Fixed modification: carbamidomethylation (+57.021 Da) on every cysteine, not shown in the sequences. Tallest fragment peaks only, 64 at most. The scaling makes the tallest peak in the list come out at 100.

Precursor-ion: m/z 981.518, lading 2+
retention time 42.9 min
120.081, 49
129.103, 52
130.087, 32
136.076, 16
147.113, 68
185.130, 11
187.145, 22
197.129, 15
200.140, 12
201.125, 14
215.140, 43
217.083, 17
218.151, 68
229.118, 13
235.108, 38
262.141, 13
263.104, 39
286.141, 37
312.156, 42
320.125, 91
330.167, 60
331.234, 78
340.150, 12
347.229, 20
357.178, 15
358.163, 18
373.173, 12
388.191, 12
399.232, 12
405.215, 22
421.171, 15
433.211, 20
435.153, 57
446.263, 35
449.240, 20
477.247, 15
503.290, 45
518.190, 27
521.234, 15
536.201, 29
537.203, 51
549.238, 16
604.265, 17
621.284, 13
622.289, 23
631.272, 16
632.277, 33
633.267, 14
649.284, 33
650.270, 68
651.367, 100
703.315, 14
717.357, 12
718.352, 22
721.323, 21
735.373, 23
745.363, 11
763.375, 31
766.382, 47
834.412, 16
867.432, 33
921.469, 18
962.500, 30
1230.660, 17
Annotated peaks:
147.11	y1 +K
262.14	y2 +D
1230.66	b11
129.10	y1-H2O
130.09	y1-NH3
373.17	y3-NH3
120.08	imm(F)
Proposed peptide: TALTQRPFTVDGTIAQDK (confidence 0.60)
Precursor neutral mass: 1961.021 Da

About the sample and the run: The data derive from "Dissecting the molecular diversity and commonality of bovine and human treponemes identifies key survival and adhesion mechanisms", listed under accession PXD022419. Conditions of this sample: material: cell pellet. Proteins were proteolysed with trypsin. Instrument of acquisition: Q Exactive.